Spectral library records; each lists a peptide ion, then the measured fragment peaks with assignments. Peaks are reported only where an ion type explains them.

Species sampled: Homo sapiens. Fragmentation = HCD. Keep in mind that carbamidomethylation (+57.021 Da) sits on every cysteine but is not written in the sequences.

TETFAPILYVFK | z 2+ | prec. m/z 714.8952
```text
1198.672 ... 309 (y10)
1097.640 ... 84 (y9)
950.575 ... 449 (y8)
879.533 ... 999 (y7)
733.427 ... 69 (internal-PILYVF)
669.393 ... 102 (y5)
586.359 ... 243 (internal-PILYV)
556.315 ... 260 (y4)
487.292 ... 313 (internal-PILY)
461.203 ... 111 (b4-H2O)
440.271 ... 109 (y7²⁺)
332.146 ... 212 (b3)
324.229 ... 250 (internal-PIL)
320.161 ... 113 (internal-TFA)
314.133 ... 369 (b3-H2O)
294.182 ... 242 (y2)
249.123 ... 355 (internal-TF)
231.097 ... 978 (b2)
221.129 ... 394 (internal-TF-CO)
211.144 ... 89 (internal-PI)
203.103 ... 739 (a2)
183.149 ... 113 (internal-PI-CO)
147.113 ... 176 (y1)
136.076 ... 273 (Imm-Y)
129.102 ... 88 (y1-H2O)
120.081 ... 509 (Imm-F)
```
Estimated confidence: 99%

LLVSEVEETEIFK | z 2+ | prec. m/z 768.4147
```text
1309.648 ... 179 (y11)
1210.587 ... 457 (y10)
1123.549 ... 66 (y9)
994.507 ... 146 (y8)
895.439 ... 228 (y7)
524.308 ... 62 (b5-H2O)
407.266 ... 61 (y3)
294.182 ... 76 (y2)
227.175 ... 999 (b2)
199.180 ... 908 (a2)
147.113 ... 263 (y1)
130.086 ... 64 (y1-NH3)
129.102 ... 234 (y1-H2O)
120.081 ... 309 (Imm-F)
102.055 ... 82 (Imm-E)
```
Estimated confidence: 99%

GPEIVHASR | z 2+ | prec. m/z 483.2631
```text
811.442 ... 254 (y7)
793.438 ... 60 (y7-H2O)
682.401 ... 526 (y6)
569.317 ... 999 (y5)
552.290 ... 21 (y5-NH3)
551.304 ... 22 (y5-H2O)
470.249 ... 825 (y4)
397.211 ... 116 (b4)
369.215 ... 223 (a4)
350.220 ... 24 (internal-IVH)
340.187 ... 89 (internal-PEI)
333.189 ... 306 (y3)
308.172 ... 44 (internal-VHA)
284.125 ... 676 (b3)
266.115 ... 68 (b3-H2O)
262.152 ... 104 (y2)
256.129 ... 97 (a3)
243.134 ... 61 (internal-EI)
237.135 ... 75 (internal-VH)
235.627 ... 50 (y4²⁺)
227.103 ... 125 (internal-PE)
215.140 ... 23 (internal-EI-CO)
209.104 ... 86 (internal-HA)
199.109 ... 23 (internal-PE-CO)
175.119 ... 192 (y1)
158.093 ... 22 (y1-NH3)
155.082 ... 437 (b2)
127.087 ... 411 (a2)
110.072 ... 82 (Imm-H)
```
Estimated confidence: 99%